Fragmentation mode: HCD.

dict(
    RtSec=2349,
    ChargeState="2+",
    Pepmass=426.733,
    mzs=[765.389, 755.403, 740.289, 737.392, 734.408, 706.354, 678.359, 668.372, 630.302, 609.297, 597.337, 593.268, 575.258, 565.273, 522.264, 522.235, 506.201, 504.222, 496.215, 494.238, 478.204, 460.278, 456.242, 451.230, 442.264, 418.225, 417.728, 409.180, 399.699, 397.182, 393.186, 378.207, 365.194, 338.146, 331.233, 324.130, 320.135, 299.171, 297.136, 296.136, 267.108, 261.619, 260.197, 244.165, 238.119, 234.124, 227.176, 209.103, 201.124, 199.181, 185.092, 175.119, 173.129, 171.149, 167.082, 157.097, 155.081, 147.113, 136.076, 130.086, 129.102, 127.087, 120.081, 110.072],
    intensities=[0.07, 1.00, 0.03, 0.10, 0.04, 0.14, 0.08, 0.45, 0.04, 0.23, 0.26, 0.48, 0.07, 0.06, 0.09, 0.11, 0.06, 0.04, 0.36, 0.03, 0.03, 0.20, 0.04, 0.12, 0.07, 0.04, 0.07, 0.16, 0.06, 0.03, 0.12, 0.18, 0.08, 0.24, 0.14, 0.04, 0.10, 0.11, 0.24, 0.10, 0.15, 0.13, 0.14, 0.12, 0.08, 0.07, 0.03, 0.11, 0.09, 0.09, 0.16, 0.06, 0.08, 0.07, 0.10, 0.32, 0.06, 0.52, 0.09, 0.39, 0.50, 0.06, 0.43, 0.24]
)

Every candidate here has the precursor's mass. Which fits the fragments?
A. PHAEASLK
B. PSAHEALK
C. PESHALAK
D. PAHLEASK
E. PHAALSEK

Answer: B

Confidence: very strong
Fragment ions:
imm. H: 110.072
y1-H2O: 129.102
y1-NH3: 130.086
y1: 147.113
a2: 157.097
b2-H2O: 167.082
b2: 185.092
internal-AH: 209.103
b3-H2O: 238.119
y2: 260.197
b5++: 261.619
internal-HE: 267.108
internal-SAH: 296.136
b6++: 297.136
y5++: 299.171
internal-AHE-H2O: 320.135
y3: 331.233
internal-AHE: 338.146
a4: 365.194
y7++: 378.207
b4: 393.186
internal-AHEA: 409.180
precursor-H2O++: 417.728
precursor-NH3++: 418.225
y4-H2O: 442.264
internal-HEAL: 451.230
y4: 460.278
a5: 494.238
b5-H2O: 504.222
b5: 522.235
a6: 565.273
b6-H2O: 575.258
b6: 593.268
y5: 597.337
y6: 668.372
a7: 678.359
b7: 706.354
y7-H2O: 737.392
y7: 755.403